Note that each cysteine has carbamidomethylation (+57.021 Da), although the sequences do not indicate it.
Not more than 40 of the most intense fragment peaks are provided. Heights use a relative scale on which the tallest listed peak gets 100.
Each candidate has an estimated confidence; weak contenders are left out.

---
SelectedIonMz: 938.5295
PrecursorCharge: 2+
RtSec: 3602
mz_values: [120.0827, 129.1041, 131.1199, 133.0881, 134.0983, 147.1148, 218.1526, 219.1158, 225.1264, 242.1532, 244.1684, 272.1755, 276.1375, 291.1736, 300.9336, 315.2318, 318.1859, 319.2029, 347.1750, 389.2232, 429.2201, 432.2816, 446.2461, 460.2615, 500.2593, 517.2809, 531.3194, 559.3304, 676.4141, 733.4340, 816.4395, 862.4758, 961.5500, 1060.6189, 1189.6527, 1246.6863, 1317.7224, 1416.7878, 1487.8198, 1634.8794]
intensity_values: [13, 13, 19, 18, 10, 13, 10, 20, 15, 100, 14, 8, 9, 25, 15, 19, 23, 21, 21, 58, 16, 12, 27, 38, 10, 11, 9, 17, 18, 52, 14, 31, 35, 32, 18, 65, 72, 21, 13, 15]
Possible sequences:
* IQFAVAGEVVEGPFLTAK (prob. 99%)
Modified residues: none; Formula: C88H138N20O25; Calculated monoisotopic mass: 1875.0142 Da; Protein: tRNA (Adenine(22)-N(1))-methyltransferase TrmK (RAK27_04770, A0AAW9JZA4); Residues: 43-60; Neutral mass: 1875.044 Da
Peaks accounted for:
ion	m/z
imm(F)	120.0827
y1-H2O	129.1041
y1	147.1148
y2	218.1526
internal FA	219.1158
b2-NH3	225.1264
b2	242.1532
internal QF	276.1375
internal FAV	318.1859
y3	319.2029
internal QFA	347.1750
b3	389.2232
y4	432.2816
internal QFAV	446.2461
b4	460.2615
b5	559.3304
y6	676.4141
y7	733.4340
b8	816.4395
y8	862.4758
y9	961.5500
y10	1060.6189
y11	1189.6527
y12	1246.6863
y13	1317.7224
y14	1416.7878
y15	1487.8198

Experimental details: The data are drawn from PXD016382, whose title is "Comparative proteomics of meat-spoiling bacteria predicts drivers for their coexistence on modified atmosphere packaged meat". Experimental condition: material: bacterial cells; medium: meat simulation medium; time: exponential growth phase. The digestion used trypsin. Spectra from Q Exactive HF-X, fragmentation method HCD.